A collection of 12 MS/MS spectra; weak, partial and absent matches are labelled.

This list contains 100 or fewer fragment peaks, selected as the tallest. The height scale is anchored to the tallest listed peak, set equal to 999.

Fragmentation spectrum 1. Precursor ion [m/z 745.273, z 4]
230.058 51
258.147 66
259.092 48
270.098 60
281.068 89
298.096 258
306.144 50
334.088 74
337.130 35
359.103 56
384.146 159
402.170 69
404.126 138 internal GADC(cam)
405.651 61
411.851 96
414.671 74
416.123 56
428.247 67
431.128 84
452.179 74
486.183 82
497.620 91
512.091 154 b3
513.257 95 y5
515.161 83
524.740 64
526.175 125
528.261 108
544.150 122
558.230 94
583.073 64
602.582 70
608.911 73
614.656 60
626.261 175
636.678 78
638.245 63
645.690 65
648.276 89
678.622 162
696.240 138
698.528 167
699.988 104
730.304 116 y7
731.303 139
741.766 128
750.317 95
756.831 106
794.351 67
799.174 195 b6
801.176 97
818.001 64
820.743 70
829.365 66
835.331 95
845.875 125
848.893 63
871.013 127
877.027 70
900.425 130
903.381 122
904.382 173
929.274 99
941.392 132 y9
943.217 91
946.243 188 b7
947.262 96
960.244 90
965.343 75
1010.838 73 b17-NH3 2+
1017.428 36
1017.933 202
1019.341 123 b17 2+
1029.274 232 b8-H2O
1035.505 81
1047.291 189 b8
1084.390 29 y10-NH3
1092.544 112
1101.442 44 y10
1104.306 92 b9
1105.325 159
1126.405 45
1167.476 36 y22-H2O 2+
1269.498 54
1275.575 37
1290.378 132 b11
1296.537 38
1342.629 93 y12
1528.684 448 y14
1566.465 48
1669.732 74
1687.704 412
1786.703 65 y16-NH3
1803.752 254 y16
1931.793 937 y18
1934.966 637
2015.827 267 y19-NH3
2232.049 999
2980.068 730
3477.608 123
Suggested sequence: C(cys)EC(cam)DDGFTGADC(cam)GELKC(cam)PNGC(cam)SGHGR (0.85)
Elemental formula: C112H172N38O46S6
Protein: Tenascin (TNC, P24821)

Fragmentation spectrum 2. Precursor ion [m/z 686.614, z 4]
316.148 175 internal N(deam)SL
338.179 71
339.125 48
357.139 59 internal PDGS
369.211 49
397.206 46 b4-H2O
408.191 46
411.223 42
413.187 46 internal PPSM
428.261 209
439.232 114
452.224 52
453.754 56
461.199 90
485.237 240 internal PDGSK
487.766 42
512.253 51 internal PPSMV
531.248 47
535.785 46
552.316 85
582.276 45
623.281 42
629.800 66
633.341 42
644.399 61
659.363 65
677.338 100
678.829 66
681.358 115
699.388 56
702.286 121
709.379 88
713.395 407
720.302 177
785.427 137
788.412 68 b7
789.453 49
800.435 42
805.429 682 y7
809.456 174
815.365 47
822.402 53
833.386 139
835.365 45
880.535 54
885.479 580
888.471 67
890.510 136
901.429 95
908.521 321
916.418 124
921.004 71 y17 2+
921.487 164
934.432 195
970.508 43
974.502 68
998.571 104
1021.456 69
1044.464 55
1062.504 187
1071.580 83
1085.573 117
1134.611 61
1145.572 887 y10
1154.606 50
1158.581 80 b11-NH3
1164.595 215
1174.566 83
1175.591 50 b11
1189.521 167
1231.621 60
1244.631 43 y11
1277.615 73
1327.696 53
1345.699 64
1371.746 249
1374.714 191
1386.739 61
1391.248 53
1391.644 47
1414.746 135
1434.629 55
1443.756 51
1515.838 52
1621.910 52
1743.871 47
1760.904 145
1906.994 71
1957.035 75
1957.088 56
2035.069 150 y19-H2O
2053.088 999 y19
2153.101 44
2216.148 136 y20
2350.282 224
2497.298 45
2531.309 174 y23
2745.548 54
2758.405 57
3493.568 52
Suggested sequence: LVN(deam)SLYPDGSKPVKVPENPPSMVFK (0.80)

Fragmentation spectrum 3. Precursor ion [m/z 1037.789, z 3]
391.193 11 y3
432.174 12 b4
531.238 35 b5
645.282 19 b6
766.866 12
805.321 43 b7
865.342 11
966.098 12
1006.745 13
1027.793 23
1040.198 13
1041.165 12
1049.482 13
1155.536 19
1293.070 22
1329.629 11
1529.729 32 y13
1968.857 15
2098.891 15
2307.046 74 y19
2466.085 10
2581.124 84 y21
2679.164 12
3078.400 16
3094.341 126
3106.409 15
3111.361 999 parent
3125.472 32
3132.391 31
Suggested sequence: TN(deam)TNVNC(cam)PIEC(cam)FMPLDVQADREDSRE (0.35); alternatively TNTN(deam)VNC(cam)PIEC(cam)FMPLDVQADREDSRE (0.25)

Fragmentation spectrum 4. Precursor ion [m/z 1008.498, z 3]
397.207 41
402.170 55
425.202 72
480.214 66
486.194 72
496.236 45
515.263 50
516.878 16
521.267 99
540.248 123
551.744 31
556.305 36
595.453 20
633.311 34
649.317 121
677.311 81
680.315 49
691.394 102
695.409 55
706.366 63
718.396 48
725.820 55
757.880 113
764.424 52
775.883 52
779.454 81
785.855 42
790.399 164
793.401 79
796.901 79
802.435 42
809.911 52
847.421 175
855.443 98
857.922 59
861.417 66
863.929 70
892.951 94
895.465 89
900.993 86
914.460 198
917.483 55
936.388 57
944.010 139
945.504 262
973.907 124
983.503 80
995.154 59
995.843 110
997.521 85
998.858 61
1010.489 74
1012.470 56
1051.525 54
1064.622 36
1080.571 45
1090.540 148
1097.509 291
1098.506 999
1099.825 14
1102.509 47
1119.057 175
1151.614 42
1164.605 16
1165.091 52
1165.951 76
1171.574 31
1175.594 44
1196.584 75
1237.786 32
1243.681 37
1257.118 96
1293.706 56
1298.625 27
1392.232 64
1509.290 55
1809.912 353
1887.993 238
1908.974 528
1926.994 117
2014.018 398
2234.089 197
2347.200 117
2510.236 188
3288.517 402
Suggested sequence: unassigned

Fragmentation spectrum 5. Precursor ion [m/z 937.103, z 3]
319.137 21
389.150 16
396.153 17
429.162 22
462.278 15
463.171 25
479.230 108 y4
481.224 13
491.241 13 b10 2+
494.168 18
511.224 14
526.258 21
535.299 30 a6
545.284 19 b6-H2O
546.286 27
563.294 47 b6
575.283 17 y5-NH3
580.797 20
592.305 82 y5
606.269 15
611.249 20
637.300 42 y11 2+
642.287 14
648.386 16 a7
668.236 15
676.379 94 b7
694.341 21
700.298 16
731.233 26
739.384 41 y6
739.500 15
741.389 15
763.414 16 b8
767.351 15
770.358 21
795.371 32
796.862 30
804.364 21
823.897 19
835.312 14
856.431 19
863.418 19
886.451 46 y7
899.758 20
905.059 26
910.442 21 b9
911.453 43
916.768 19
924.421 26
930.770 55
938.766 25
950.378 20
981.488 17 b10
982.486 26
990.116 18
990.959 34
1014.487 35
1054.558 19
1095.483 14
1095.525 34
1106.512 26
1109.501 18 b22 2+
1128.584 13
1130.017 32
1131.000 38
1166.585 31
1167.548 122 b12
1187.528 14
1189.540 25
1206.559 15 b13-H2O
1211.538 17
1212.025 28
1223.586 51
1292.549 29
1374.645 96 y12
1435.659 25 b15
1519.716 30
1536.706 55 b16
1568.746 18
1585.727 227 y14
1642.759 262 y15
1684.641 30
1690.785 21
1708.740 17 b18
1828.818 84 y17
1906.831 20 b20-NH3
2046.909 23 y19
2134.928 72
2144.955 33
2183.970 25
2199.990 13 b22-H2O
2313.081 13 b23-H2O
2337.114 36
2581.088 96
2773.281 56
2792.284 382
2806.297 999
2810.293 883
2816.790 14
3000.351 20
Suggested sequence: HTGPGILSM(ox)AN(deam)AGPNTN(deam)GSQFFIC(cam)TAK (0.60)

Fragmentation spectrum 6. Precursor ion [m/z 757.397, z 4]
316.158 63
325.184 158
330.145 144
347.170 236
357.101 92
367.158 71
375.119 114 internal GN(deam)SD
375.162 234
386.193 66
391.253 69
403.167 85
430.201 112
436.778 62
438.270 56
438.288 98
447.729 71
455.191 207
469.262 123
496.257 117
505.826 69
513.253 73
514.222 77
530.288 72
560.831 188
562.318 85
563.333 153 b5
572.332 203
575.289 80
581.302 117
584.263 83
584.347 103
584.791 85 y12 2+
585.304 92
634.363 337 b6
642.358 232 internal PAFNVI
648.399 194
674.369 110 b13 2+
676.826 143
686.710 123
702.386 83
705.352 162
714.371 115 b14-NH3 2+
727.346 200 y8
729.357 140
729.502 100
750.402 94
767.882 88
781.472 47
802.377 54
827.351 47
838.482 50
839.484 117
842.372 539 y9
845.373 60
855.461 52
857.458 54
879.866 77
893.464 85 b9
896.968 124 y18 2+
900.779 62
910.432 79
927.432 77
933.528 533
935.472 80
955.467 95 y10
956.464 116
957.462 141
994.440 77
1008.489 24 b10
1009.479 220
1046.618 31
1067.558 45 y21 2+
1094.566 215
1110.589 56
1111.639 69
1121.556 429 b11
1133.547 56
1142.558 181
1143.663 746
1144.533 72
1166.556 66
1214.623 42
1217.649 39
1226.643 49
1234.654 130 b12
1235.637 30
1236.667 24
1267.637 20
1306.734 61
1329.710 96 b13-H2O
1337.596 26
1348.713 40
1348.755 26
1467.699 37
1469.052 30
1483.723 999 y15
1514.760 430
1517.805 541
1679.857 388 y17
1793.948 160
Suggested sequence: HIAQLAGN(deam)SDLILPVPAFNVIN(deam)GGSHAGNK (0.85)
Elemental formula: C134H212N38O42
Protein: Gamma-enolase (ENO2, P09104)

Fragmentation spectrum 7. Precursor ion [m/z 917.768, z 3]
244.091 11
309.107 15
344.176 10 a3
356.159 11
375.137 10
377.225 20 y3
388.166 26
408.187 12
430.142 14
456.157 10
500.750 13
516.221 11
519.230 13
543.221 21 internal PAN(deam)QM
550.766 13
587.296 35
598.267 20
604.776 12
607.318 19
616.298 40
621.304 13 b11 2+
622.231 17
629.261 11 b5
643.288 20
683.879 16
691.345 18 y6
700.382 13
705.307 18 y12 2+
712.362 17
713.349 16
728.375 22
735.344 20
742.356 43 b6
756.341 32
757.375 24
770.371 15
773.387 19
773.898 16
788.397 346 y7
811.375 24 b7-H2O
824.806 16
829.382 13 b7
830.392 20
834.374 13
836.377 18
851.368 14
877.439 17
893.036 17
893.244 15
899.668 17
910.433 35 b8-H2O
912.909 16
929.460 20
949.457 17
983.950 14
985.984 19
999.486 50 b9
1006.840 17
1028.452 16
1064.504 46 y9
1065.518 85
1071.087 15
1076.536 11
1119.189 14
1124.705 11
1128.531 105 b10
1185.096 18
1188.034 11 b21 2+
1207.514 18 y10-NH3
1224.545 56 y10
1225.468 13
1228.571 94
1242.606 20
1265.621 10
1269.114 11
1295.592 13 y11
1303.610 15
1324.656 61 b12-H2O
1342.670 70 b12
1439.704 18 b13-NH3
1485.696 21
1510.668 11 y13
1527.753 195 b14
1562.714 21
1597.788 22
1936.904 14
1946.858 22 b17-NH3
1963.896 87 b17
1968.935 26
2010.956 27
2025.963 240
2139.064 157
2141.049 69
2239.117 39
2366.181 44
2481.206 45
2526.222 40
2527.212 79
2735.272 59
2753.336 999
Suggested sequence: AYHEQLSVAEITNAC(cam)FEPAN(deam)QMVK (0.60); alternatively AYHEQLSVAEITNAC(cam)FEPANQ(deam)MVK (0.35)

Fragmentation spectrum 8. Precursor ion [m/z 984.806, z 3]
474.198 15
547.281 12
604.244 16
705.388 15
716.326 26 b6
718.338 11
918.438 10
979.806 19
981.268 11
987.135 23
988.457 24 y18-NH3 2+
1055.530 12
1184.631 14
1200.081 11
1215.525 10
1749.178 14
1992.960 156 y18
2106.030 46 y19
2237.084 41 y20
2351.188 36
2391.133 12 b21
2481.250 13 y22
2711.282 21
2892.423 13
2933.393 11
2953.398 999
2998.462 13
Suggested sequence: LEN(deam)NMLMLPSVRPQDAGTYVC(cam)TATNR (0.30); alternatively LENN(deam)MLMLPSVRPQDAGTYVC(cam)TATNR (0.25)

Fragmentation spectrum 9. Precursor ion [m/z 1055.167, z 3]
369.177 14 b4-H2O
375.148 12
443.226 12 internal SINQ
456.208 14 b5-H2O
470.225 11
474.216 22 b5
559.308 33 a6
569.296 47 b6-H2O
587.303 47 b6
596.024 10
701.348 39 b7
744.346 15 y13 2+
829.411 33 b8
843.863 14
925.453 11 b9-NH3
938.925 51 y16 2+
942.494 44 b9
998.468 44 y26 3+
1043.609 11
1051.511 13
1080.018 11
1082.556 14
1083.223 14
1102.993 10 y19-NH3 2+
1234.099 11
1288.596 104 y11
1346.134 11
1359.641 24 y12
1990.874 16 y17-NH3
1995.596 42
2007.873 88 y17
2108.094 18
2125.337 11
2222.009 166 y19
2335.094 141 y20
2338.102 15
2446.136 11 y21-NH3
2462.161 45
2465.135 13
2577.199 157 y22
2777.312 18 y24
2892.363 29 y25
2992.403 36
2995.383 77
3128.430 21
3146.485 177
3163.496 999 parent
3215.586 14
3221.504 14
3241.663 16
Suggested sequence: AVTDSINQLITMC(cam)TQQAPGQKEC(cam)DN(deam)ALR (0.55); alternatively AVTDSINQLITMC(cam)TQQAPGQ(deam)KEC(cam)DNALR (0.30)

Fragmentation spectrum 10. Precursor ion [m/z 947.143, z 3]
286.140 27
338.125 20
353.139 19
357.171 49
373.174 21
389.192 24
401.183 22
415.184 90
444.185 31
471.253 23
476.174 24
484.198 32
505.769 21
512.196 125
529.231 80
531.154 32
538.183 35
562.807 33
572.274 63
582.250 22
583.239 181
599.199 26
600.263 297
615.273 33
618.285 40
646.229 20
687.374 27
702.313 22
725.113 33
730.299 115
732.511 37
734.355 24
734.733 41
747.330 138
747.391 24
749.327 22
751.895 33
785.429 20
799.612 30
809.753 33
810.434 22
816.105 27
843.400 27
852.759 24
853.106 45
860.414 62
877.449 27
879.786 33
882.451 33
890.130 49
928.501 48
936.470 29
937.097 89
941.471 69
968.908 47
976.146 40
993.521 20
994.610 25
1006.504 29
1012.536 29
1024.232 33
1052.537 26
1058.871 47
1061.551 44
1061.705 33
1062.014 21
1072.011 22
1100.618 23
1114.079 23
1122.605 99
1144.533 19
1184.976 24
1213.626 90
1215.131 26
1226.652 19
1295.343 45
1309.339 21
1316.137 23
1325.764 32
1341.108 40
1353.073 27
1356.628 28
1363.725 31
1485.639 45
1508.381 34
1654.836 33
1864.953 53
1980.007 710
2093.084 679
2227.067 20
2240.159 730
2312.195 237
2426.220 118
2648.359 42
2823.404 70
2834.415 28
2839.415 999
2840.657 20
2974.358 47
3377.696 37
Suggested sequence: unassigned

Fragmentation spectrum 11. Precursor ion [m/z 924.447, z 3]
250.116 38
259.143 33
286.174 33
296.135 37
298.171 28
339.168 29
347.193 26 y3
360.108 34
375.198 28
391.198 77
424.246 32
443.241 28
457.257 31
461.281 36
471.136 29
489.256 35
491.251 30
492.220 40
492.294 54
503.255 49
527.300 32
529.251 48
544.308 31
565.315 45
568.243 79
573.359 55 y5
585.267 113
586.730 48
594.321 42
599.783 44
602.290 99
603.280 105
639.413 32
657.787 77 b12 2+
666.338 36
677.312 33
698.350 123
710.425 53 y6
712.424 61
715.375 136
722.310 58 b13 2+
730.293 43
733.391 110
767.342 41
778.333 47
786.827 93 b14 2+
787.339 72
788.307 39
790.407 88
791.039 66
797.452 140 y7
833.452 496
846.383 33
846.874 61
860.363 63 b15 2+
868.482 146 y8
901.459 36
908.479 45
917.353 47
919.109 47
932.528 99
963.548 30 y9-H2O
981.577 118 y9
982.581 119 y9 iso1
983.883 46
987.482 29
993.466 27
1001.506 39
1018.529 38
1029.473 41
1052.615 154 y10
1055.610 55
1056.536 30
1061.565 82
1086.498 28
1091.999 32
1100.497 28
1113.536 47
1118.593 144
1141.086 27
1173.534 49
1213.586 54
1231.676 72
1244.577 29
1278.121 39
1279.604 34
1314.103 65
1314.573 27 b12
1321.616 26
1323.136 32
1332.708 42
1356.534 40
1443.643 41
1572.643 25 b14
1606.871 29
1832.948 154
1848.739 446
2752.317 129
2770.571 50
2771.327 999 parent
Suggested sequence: LSD(-h2o)VDRDGMLDDEEFALASHLIEAK (0.05); alternatively LSDVDRDGMLDD(-h2o)EEFALASHLIEAK (0.05); alternatively LS(-h2o)DVDRDGMLDDEEFALASHLIEAK (0.05); alternatively LSDVD(-h2o)RDGMLDDEEFALASHLIEAK (0.05)

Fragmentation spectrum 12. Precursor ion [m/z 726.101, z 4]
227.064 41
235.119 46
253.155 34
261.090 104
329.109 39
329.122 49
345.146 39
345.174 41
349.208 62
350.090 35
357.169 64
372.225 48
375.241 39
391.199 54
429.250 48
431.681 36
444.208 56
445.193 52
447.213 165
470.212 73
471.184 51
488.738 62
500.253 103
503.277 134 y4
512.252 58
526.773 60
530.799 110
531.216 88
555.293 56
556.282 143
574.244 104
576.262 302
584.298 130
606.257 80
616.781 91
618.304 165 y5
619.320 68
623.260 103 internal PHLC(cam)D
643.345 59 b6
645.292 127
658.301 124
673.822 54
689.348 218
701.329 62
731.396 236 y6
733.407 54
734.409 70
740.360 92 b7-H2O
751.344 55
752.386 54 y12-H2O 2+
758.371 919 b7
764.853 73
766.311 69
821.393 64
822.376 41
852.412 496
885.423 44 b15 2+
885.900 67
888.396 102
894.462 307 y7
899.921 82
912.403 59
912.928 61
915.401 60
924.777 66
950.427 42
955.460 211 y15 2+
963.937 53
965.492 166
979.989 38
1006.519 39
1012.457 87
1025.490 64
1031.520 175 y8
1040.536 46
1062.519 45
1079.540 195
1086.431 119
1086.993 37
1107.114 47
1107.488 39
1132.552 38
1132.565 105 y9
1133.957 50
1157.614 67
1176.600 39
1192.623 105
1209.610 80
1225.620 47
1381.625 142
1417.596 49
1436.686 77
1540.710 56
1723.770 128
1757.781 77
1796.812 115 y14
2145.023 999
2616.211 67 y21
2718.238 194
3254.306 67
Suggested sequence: LATDKNDPHLC(cam)DFIETHYLN(deam)EQVK (0.90)
Elemental formula: C127H193N33O43S
Protein: Ferritin heavy chain (FTH1, P02794)

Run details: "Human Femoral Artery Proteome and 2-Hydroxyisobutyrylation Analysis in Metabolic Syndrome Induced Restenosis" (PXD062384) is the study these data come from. Organism: Homo sapiens. Proteolysis: trypsin. The instrument used was timsTOF Pro. Where isotope peaks gave a fragment's charge, it was converted to its singly charged m/z.